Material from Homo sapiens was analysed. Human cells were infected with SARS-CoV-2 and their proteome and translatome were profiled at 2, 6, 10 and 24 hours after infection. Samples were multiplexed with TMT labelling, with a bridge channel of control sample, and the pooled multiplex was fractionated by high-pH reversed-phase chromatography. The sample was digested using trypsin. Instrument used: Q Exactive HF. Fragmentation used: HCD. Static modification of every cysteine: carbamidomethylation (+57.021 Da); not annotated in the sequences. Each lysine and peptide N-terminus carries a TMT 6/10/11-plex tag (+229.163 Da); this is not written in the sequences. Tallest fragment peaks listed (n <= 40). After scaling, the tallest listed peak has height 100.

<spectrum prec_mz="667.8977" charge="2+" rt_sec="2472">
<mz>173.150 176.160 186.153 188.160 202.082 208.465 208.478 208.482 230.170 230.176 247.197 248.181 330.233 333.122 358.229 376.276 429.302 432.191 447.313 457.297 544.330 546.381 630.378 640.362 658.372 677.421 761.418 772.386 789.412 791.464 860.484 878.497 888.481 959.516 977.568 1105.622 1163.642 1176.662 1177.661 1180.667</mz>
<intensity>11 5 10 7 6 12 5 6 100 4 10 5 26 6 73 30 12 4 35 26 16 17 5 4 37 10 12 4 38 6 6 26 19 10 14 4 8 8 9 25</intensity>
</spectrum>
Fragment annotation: 230.170 [intact tag], 358.229 [b1], 789.412 [b5], 658.372 [b4], 447.313 [y2], 376.276 [y1], 330.233 [a1], 457.297 [b2], 878.497 [y6], 888.481 [b6], 546.381 [y3], 544.330 [b3], 977.568 [y7], 429.302 [a2], 761.418 [a5], 959.516 [b7], 677.421 [y4], 791.464 [y5], 860.484 [y6-H2O], 333.122 [SNM internal], 202.082 [SN internal], 630.378 [a4], 432.191 [VSNM internal], 640.362 [b4-H2O], 772.386 [b5-NH3]
Top hit: QVSNMVAK
Reliability: confident
Formula: C52[13C]8H105N13[15N]2O16S
Error: +1.1 ppm
Protein match: DNA-dependent protein kinase catalytic subunit (PRKDC, P78527)
Neutral mass: 1333.781 Da